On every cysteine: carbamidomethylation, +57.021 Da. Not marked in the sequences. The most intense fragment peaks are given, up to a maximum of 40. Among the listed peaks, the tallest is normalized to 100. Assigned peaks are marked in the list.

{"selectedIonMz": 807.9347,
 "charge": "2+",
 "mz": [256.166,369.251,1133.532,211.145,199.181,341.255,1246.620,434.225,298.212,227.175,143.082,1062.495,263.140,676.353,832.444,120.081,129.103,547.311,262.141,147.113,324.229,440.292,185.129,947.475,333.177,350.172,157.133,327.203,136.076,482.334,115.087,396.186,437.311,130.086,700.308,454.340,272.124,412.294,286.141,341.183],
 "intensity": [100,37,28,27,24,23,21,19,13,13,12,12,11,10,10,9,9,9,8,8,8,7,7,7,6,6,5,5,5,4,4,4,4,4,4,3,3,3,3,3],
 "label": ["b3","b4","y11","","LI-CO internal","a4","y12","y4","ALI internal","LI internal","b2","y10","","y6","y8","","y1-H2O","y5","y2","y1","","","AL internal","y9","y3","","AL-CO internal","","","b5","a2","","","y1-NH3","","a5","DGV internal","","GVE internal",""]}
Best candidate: AALILADDGVEITADK - 99%
Molecular formula: C70H119N17O26; Precursor mass error: +2.2 ppm; Explained intensity: 81%; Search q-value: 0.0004; From protein: Large ribosomal subunit protein P1 (SMACR_05520, A0A8S8ZTY9); Location: 11-26; Residues whose order the peaks leave open: G9-V10

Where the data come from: Taxon: Sordaria macrospora. Sample details: material: mycelium, biotin affinity-enriched proteins; medium: Biomalt maize medium. The protein sample was treated with trypsin for digestion. Spectrometer: Q Exactive HF. Fragment m/z values are singly charged equivalents where a charge could be assigned, and as recorded otherwise.